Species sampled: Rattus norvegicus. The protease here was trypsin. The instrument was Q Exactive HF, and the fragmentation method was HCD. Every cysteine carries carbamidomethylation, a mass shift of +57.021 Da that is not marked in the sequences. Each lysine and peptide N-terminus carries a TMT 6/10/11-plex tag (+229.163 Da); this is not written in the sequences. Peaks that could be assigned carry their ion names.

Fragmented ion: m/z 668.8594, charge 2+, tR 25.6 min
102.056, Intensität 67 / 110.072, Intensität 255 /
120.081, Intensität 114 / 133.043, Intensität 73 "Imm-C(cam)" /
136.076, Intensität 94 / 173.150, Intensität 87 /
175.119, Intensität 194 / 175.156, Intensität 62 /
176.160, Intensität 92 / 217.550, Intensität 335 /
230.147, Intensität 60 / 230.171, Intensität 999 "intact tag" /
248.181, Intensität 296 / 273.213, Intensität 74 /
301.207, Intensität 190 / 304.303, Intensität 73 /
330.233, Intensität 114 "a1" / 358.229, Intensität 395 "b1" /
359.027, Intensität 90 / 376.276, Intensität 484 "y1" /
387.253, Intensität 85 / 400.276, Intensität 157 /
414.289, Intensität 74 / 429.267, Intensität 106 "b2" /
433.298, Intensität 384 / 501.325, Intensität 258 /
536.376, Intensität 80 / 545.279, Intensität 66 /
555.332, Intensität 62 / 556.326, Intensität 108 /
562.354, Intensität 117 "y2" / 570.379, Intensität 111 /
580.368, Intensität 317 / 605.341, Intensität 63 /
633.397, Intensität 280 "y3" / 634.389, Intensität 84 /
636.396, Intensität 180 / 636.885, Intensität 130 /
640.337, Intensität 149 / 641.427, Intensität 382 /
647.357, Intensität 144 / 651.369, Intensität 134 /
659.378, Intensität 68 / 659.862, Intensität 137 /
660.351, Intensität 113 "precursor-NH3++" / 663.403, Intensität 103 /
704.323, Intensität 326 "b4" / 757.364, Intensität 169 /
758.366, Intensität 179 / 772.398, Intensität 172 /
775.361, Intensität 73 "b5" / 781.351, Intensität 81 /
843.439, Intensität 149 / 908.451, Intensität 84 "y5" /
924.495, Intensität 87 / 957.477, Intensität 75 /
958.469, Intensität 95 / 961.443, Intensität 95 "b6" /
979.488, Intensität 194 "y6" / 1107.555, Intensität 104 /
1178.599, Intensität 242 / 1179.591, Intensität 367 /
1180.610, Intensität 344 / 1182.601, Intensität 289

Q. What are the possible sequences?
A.
1. QACDAWK | 0.99